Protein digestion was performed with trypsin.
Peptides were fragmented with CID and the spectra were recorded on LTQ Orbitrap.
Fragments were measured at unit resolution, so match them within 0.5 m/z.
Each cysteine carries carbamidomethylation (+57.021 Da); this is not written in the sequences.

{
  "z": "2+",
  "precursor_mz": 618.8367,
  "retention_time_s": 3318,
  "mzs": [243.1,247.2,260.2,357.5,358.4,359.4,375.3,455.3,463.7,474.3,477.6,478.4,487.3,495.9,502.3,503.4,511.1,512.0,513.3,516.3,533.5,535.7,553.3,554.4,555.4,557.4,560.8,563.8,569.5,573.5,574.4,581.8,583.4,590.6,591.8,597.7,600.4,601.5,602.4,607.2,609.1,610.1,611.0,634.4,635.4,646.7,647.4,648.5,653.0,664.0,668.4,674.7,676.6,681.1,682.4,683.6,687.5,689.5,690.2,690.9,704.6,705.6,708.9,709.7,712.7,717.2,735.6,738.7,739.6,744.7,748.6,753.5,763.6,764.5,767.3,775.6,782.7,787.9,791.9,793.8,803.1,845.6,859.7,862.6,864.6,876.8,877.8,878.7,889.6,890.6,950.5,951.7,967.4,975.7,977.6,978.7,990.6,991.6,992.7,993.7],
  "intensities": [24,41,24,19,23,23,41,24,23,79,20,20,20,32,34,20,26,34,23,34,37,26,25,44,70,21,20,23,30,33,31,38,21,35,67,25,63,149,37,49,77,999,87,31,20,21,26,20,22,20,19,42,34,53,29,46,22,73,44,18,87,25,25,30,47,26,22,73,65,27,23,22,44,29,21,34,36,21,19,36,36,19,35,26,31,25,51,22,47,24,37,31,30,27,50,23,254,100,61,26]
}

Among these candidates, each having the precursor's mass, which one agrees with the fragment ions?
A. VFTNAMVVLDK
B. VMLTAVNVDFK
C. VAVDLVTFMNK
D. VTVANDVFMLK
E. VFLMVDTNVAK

Selected: A, VFTNAMVVLDK.

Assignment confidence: firm
Fragment annotation:
- 247.2: b2
- 375.3: y3
- 474.3: y4
- 516.3: b5-NH3
- 573.5: y5
- 610.1: p-H2O++
- 647.4: b6-NH3
- 704.6: y6
- 705.6: y6 M+1
- 862.6: b8
- 889.6: y8
- 890.6: y8 M+1
- 975.7: b9
- 990.6: y9
- 991.6: y9 M+1